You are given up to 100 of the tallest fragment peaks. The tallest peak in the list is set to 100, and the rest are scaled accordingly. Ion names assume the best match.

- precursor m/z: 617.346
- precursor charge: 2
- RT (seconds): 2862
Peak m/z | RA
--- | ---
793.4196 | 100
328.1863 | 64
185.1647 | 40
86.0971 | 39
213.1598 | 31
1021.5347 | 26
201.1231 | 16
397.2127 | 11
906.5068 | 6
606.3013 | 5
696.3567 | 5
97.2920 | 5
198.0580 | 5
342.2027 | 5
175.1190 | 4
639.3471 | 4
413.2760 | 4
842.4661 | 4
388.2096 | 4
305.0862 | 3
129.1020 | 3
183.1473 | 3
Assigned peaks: 175.1190 is y1 +R, 639.3471 is y5, 793.4196 is y7 +PG, 397.2127 is y7 2+, 906.5068 is y8 +L, 1021.5347 is y9 +D, 213.1598 is b2 +VL, 328.1863 is b3 +D, 388.2096 is y7-H2O 2+, 185.1647 is a2, 201.1231 is internal SL, 342.2027 is internal LDL, 86.0971 is imm(L/I)
Sequence: VLDLPGTYSLR
Match confidence: 99%
Modifications: none | Calculated monoisotopic mass: 1232.6765 Da | Explained intensity: 90% | Bonds covered: 5 of 10 | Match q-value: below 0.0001 | Source protein: Ferrous iron transport protein B (CCNA_00749, A0A0H3C5G5) | Protein positions: 67-77 | Precursor neutral mass: 1232.677 Da | Order not fixed by the main ion series: V1-L2, P5-G6, T7-L10

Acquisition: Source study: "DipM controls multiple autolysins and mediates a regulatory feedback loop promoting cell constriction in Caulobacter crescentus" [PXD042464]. The biological material was derived from Caulobacter vibrioides. Experimental condition: strain: NA1000 derivative; material: cells; extract: anti-FLAG co-immunoprecipitation after formaldehyde crosslinking. Protease: trypsin. Peptides were fragmented with HCD and the spectra were recorded on Q Exactive Plus.